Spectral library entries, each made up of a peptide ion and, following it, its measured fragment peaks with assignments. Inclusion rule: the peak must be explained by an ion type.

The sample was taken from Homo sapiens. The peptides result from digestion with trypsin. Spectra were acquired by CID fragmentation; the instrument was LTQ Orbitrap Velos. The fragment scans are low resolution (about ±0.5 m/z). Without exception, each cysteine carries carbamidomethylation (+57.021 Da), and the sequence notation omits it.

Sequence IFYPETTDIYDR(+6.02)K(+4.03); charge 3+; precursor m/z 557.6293
233.1 84 a2
261.2 81 b2
313.3 20 y2
511.3 25 y8^2+
591.3 22 y4
624.4 452 y10^2+
705.9 999 y11^2+
779.5 197 y12^2+
P(correct): 0.99

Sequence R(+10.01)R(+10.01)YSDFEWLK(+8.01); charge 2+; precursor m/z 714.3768
349.6 295 b5^2+
454.3 209 y3
580.9 651 b8^2+
583.3 424 y4 or b4
631.5 145 y9^2+
637.3 999 b9^2+
730.4 570 y5
731.5 188 y5 isotope
956.4 398 b7-18
974.4 228 b7
1142.5 266 b8-18
P(correct): 0.99

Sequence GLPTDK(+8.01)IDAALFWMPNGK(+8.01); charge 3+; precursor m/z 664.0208
423.3 328 y4
424.3 88 y4 isotope
495.8 169 b10^2+
552.5 290 b11^2+
554.3 435 y5
555.3 155 y5 isotope
607.6 461 y16^3+
620.3 101 b6
625.8 347 b12^2+
719.2 304 b13^2+
723.3 128 y6-17
740.4 999 y6
741.3 304 y6 isotope
784.7 402 b14^2+
820.4 112 a8
870.5 115 y7-17
887.3 409 y7
888.4 253 y7 isotope
910.6 167 y16^2+
990.6 182 b10
991.6 91 b10 isotope
1103.5 130 b11
1104.5 97 b11 isotope
P(correct): 0.99

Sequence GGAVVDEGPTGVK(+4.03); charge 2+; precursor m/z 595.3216
257.2 228 a4
285.2 242 b4
356.3 120 a5
384.3 173 b5
505.3 207 y5
562.2 540 y6
628.2 116 b7
685.2 110 b8
691.3 355 y7
692.3 157 y7 isotope
806.4 999 y8
807.4 429 y8 isotope
905.4 950 y9
906.3 605 y9 isotope
1004.4 99 y10
1039.4 128 b12
P(correct): 0.99

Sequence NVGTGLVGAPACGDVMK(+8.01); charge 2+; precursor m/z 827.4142
525.2 108 b6-17
623.4 131 b7-18
624.3 211 b7-17
625.3 52 b7-17 isotope
641.4 104 b7
680.5 60 b8-18
681.4 71 b8-17
717.4 73 y6
751.4 147 b9-18
752.4 184 b9-17
753.5 61 b9-17 isotope
769.5 112 b9
885.4 888 y8
886.4 401 y8 isotope
956.4 196 y9
957.4 93 y9 isotope
1013.4 999 y10
1014.4 468 y10 isotope
1112.5 283 y11
1113.6 184 y11 isotope
1282.7 73 y13
1283.7 51 y13 isotope
1440.7 45 y15
P(correct): 0.99